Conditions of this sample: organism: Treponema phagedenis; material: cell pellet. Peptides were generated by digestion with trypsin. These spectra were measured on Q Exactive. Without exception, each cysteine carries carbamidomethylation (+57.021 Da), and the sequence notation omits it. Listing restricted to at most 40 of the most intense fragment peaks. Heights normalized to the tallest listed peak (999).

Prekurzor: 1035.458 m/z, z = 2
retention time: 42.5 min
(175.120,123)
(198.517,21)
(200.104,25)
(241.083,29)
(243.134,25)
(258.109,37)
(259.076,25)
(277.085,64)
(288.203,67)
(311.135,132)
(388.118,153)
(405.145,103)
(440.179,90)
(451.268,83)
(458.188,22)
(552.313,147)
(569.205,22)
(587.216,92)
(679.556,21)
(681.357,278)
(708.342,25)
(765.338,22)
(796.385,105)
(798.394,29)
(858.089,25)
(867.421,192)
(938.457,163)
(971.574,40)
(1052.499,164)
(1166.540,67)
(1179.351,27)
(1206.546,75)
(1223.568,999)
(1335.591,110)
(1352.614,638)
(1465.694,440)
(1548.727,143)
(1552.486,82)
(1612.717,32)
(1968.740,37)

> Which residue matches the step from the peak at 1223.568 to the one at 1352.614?
Spacing 129.046 -> glutamate (E), residue mass 129.043.

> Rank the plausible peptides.
EAQEM[Oxidation]LEGNNAADETYLR 99%

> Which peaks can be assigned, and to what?
175.120 y1, 288.203 y2, 451.268 y3, 552.313 y4, 681.357 y5, 796.385 y6, 867.421 y7, 938.457 y8, 1052.499 y9, 1166.540 y10, 1223.568 y11, 1352.614 y12, 1465.694 y13, 1612.717 y14, 458.188 b4, 1206.546 y11-NH3, 1335.591 y12-NH3, 1548.727 y14-CH4SO, 311.135 b3-H2O, 440.179 b4-H2O, 587.216 b5-H2O, 200.104 internal AQ, 243.134 internal LE, 258.109 internal QE, 259.076 internal EM[Oxidation]-H2O, 277.085 internal EM[Oxidation], 405.145 internal QEM[Oxidation]

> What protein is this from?
SpoIIE family protein phosphatase (FUT82_07455, A0A0B7GYD6, Treponema phagedenis), residues 101 to 118.

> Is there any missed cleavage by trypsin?
Zero.

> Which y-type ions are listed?
y1, y2, y3, y4, y5, y6, y7, y8, y9, y10, y11, y12, y13 and y14.

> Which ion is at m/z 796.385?
mz=796.385; ion=y6; description=the last 6 residues (DETYLR), charge 1+